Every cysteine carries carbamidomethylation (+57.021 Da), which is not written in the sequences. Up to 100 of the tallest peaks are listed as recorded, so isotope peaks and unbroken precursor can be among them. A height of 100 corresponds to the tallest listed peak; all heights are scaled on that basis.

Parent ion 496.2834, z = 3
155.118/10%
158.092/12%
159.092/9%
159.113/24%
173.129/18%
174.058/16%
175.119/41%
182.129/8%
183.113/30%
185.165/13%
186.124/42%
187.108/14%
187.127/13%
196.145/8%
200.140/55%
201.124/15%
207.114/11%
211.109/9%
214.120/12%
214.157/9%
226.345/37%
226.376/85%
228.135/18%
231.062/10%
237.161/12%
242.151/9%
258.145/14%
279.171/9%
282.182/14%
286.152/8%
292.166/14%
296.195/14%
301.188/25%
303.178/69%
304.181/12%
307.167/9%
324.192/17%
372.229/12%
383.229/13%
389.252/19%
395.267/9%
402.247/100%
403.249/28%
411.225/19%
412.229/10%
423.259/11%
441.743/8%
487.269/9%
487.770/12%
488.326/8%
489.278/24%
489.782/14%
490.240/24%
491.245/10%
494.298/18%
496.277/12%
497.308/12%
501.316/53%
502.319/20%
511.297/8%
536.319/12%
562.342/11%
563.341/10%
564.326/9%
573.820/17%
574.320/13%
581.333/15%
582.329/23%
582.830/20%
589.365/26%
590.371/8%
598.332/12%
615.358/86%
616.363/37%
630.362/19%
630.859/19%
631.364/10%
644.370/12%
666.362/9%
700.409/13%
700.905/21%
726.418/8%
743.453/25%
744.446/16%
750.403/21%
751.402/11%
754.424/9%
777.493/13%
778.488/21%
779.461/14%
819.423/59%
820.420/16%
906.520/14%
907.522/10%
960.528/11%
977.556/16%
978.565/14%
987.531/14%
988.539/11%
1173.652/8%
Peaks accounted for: none made
Candidates, best first: unidentified
Measured neutral mass: 1485.828 Da

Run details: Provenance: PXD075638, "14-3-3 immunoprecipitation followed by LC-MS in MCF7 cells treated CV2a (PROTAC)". Taxonomy: Homo sapiens. Sample details: strain: MCF7; material: cells; extract: pan-14-3-3 immunoprecipitation. Proteins were subjected to digestion with trypsin. Instrument and fragmentation method: Orbitrap Exploris 480, HCD.